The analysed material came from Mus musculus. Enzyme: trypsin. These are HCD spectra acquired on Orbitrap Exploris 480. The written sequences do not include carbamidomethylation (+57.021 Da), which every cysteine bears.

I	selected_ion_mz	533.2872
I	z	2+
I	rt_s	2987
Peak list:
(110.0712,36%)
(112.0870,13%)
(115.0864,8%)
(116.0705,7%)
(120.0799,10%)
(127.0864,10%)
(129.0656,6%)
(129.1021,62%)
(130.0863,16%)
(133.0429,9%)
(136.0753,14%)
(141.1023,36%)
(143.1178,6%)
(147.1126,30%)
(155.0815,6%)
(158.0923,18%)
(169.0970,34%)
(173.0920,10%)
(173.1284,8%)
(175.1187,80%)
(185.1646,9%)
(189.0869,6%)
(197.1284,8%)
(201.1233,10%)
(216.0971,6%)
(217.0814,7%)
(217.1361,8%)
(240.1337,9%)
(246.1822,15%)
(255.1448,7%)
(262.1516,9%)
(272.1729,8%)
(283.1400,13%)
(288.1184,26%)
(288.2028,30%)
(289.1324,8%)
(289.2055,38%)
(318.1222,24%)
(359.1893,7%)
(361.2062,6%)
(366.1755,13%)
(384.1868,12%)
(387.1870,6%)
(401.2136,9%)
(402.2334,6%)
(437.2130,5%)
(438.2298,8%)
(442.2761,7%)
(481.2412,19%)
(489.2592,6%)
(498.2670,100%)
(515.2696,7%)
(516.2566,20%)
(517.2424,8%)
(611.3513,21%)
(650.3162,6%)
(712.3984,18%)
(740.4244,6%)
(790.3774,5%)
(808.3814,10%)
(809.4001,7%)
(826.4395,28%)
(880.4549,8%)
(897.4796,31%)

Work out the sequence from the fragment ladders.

The neutral mass of the precursor (m/z 533.2872, 2+) is 1064.560 Da.

y fragments, read from the C-terminus, starting with one water and one proton (19.018):
y1 175.1187: +156.1009 = R
y3 401.2136: +226.0949 = possibly E + P (order not shown)
y4 498.2670: +97.0534 = P
y5 611.3513: +113.0843 = L/I
y6 712.3984: +101.0471 = T
y7 826.4395: +114.0411 = N
y8 897.4796: +71.0401 = A
How far from the last y ion to MH+? 168.09 = possibly A + P (order not shown)

The b ions, taken from the N-terminus, build up from a proton (1.007):
b2 169.0970: +168.0897 = possibly A + P (order not shown)
b3 240.1337: +71.0367 = A

Combined: [168.0897 Da]ANTLP[226.0949 Da]R. These steps give only the mass of each gap. Mass does not tell L from I, so L stands for either.

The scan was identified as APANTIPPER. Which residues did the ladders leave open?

AP accounts for the 168.0897 gap (calc. 168.090).
PE accounts for the 226.0949 gap (calc. 226.095).
The whole peptide comes to 1064.561 Da, against 1064.560 measured.

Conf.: near certain
Peak assignments: R-NH3 immonium (112.0870), a2+ (141.1023), y1-NH3+ (158.0923), b2+ (169.0970), y1+ (175.1187), internal NT (216.0971), b3+ (240.1337), internal PAN (283.1400), y3-NH3+ (384.1868), y3+ (401.2136), b5-H2O+ (437.2130), y4-NH3+ (481.2412), y9-NH3++ (489.2592), y4+ (498.2670), y5+ (611.3513), y6+ (712.3984), y7+ (826.4395), y8-NH3+ (880.4549), y8+ (897.4796)